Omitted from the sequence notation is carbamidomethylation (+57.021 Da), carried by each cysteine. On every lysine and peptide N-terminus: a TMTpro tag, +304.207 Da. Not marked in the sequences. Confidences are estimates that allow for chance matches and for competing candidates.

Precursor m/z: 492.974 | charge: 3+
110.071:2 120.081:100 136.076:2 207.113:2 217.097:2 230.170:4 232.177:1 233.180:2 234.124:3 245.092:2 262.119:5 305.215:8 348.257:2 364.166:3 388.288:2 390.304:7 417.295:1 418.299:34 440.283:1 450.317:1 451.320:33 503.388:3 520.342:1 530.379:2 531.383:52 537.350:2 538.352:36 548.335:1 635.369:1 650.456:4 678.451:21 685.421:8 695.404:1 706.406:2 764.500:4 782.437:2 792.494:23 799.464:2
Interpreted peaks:
- 451.320: y1
- 538.352: y2
- 685.421: y3
- 799.464: y4
- 418.299: b1
- 531.383: b2
- 678.451: b3
- 792.494: b4
- 520.342: y2-H2O
- 782.437: y4-NH3
- 390.304: a1
- 503.388: a2
- 650.456: a3
- 764.500: a4
- 234.124: int FN-CO
- 262.119: int FN
- 120.081: F immonium
- 305.215: tag ion
Plausible peptides:
- LLFNFSK, probability 0.99
Mods: only the fixed ones
Elemental formula: C59[13C]14H115N11[15N]4O16
Monoisotopic mass: 1475.8997 Da
Intensity explained: 91%
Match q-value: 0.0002
Measured neutral mass: 1475.900 Da

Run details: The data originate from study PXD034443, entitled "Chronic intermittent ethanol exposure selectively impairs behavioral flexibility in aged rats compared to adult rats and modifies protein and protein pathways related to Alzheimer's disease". The biological material was derived from Rattus norvegicus. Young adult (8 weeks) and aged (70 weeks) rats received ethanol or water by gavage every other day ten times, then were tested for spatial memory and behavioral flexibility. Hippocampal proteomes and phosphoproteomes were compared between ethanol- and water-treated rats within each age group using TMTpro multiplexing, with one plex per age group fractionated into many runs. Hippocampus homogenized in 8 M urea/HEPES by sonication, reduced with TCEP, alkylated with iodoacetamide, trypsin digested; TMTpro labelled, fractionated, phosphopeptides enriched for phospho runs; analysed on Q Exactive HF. Cleaved with trypsin. The instrument was Q Exactive HF.